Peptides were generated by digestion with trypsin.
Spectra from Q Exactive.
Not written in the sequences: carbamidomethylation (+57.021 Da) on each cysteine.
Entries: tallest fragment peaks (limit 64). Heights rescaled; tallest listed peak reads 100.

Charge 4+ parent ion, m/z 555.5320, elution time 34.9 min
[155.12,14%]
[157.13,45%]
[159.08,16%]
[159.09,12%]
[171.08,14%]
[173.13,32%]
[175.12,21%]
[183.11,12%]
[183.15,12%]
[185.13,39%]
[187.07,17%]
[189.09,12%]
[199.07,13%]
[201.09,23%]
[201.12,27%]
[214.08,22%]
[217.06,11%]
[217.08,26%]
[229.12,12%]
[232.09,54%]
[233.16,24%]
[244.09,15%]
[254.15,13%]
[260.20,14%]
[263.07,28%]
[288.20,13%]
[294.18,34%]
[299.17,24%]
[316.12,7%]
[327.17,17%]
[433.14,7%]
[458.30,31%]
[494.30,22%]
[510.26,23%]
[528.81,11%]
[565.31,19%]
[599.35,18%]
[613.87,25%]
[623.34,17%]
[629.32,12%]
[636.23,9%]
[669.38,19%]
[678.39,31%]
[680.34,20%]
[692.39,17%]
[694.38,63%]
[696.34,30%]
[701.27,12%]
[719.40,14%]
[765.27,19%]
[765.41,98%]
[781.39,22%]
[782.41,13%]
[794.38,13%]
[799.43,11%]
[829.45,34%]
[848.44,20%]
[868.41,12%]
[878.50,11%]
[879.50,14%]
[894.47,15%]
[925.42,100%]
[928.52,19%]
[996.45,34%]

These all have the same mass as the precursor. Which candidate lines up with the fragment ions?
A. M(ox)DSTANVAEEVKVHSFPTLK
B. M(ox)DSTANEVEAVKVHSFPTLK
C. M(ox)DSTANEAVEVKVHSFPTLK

The answer is M(ox)DSTANEVEAVKVHSFPTLK, option B. The b and y ion matches total 8 for A, 11 for B and 9 for C.

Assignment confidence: 99%
Interpreted peaks: 260.20 is y(2); 458.30 is y(4); 692.39 is y(6); 829.45 is y(7); 928.52 is y(8); 528.81 is y(9)++; 613.87 is y(11)++; 678.39 is y(12)++; 263.07 is b(2); 636.23 is b(6); 765.27 is b(7); 294.18 is y(5)-H2O++; 669.38 is y(12)-H2O++; 719.40 is y(13)-NH3++; 199.07 is b(2)-CH4SO; 433.14 is b(4)-H2O